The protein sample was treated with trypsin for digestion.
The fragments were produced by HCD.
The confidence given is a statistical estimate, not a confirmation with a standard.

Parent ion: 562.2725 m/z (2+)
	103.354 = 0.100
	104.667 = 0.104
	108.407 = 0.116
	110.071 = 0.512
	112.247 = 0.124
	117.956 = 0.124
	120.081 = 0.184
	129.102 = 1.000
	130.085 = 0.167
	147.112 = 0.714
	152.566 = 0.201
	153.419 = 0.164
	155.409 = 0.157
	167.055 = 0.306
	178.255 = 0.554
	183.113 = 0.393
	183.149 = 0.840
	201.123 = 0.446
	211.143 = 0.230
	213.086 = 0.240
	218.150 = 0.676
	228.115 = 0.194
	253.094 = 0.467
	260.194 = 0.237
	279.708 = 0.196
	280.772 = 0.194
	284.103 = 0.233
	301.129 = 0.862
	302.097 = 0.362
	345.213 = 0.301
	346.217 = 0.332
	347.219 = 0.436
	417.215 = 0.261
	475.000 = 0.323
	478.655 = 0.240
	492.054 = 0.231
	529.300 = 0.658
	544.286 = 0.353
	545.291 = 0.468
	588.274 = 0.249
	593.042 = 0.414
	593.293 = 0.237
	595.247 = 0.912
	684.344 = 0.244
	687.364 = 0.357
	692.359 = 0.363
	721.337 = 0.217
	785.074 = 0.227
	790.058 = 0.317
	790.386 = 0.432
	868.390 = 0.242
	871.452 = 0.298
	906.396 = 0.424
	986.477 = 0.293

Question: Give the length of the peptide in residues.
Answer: 10 residues in total.

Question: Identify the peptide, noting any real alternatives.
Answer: HDNEVPVDAK, confident

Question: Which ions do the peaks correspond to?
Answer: 147.11 is y1; 218.15 is y2; 529.30 is y5; 871.45 is y8; 986.48 is y9; 253.09 is b2; 595.25 is b5; 906.40 is b8; 129.10 is y1-18; 130.09 is y1-17; 201.12 is y2-17; 110.07 is immonium H

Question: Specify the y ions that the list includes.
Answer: y1, y2, y5, y8 and y9.

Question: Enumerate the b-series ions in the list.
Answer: b2, b5 and b8.